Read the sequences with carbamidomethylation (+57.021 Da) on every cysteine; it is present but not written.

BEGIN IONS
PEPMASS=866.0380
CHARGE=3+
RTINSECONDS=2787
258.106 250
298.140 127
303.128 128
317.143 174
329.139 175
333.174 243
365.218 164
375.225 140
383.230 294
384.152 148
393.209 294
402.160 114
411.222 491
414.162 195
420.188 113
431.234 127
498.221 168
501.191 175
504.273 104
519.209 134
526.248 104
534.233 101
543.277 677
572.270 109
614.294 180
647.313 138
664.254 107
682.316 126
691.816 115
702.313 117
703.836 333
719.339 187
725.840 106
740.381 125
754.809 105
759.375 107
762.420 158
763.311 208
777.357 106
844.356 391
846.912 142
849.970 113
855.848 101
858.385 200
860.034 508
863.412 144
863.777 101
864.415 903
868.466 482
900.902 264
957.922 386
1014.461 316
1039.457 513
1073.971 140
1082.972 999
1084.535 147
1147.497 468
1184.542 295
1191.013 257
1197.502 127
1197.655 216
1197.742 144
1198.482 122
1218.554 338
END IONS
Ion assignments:
375.225 → y3
504.273 → y4
844.356 → y14++
900.902 → y15++
957.922 → y16++
1039.457 → y17++
1082.972 → y18++
1147.497 → y19++
1191.013 → y20++
303.128 → b4
519.209 → b6
1073.971 → y18-H2O++
414.162 → b5-H2O
501.191 → b6-H2O
664.254 → b7-H2O
860.034 → p-H2O+++
Assignment: GSASESYNIDMEDDNIDHVELDK
Certainty: fairly confident, 90%
Mods: none; Elemental formula: C106H162N28O46S; Monoisotopic mass: 2595.0919 Da; Precursor error: +0.1 ppm; Intensity explained: 33%; Bonds covered: 9 of 22; Neutral mass: 2595.092 Da
Probable second peptide in the scan: SEINAGFFYSNAEQR, 2+, precursor 866.90. Ions: b6 572.270, b7 719.339, y8 1014.461, y10 1218.554

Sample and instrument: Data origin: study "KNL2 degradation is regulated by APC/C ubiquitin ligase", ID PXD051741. The sample was obtained from Arabidopsis thaliana. Conditions of this sample: extract: IgG bead affinity purification, in-gel tryptic digest. Protein cleavage by trypsin. MS/MS acquired on maXis.